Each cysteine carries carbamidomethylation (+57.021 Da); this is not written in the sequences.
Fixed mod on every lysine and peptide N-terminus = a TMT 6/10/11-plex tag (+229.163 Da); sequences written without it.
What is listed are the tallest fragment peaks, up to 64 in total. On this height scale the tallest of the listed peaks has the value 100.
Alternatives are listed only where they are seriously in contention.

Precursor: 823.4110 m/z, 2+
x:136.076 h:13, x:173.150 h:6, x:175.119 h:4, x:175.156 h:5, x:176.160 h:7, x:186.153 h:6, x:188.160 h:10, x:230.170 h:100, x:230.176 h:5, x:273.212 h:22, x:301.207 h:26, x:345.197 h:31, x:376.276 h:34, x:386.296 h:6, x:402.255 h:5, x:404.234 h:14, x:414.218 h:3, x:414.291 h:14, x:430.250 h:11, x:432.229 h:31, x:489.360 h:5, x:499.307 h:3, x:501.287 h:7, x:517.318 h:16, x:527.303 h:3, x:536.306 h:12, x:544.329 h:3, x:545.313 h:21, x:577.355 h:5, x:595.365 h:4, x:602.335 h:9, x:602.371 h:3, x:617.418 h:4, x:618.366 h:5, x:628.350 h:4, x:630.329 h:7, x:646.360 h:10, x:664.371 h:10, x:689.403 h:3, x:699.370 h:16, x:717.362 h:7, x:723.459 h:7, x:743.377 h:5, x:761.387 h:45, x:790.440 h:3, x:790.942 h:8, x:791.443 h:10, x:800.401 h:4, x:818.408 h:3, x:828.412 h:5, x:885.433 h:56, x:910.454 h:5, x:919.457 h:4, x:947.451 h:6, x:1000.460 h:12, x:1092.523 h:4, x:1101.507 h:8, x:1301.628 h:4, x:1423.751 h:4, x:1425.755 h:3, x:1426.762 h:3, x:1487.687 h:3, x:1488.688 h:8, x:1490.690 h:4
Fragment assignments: y1 (376.276), y2 (536.306), y3 (699.370), y4 (828.412), y5 (885.433), y6 (1000.460), y7 (1101.507), y9 (1301.628), b1 (345.197), b2 (432.229), b3 (545.313), b4 (646.360), b5 (761.387), b6 (818.408), b7 (947.451), b2-H2O (414.218), b3-H2O (527.303), b4-H2O (628.350), b5-H2O (743.377), b6-H2O (800.401), a2 (404.234), a3 (517.318), a4 (618.366), a7 (919.457), imm(Y) (136.076), whole tag (230.170)
Assignment: DSLTN(deam)GEYCK
Certainty: 0.99
Formula: C64[13C]8H114N14[15N]2O25S; Calculated monoisotopic mass: 1644.8071 Da; Mass error: +0.2 ppm; Protein match: Sulfate transporter (SLC26A2, P50443); Species: Homo sapiens; Neutral mass: 1644.807 Da

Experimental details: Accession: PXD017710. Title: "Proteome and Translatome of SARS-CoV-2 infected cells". Species of origin: Homo sapiens. Sample conditions: run type: fraction series; material: cells; fraction: 2. Digestion of the proteins employed trypsin. Run on Q Exactive HF, fragmented with HCD.